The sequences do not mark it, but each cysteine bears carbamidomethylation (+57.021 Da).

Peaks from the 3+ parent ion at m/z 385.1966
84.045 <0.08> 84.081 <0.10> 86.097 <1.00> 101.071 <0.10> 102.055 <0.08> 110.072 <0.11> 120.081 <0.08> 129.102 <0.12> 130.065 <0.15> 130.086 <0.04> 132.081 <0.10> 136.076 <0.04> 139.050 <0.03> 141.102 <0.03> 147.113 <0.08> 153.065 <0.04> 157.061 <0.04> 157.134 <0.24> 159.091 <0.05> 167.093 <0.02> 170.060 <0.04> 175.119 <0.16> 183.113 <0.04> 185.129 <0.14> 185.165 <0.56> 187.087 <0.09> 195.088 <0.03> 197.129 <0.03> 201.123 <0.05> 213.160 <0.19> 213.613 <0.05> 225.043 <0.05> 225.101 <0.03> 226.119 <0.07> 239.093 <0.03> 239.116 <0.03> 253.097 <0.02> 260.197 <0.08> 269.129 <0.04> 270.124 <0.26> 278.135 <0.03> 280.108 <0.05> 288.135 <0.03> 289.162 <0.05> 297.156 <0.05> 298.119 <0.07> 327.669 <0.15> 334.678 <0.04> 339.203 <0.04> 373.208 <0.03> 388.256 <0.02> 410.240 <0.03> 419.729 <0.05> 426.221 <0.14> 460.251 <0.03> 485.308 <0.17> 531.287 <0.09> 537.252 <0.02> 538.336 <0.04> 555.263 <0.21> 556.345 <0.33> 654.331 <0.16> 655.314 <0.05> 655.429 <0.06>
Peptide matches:
1. EWALVEHNR (confident, 99%)
Chemical formula: C51H76N16O15
Explained intensity: 39%
Backbone bonds with an ion: 6 of 8
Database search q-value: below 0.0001
Order not fixed by the main ion series: E1-W2, A3-L4
Matched peaks: imm E-H2O at 84.05, imm L/I at 86.10, a1+ at 102.06, imm H at 110.07, imm W at 159.09, y1+ at 175.12, y3++ at 213.61, y4-H2O++ at 269.13, y4++ at 278.14, a2+ at 288.14, y2+ at 289.16, b2-H2O+ at 298.12, y5++ at 327.67, y7++ at 419.73, y3+ at 426.22, y4-H2O+ at 537.25, y4+ at 555.26, y5+ at 654.33

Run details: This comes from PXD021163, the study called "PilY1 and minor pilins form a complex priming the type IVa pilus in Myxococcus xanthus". organism=Myxococcus xanthus DK 1622. The sample: strain: DK1622 derivative. The protease used was trypsin. Analysis was carried out on Q Exactive.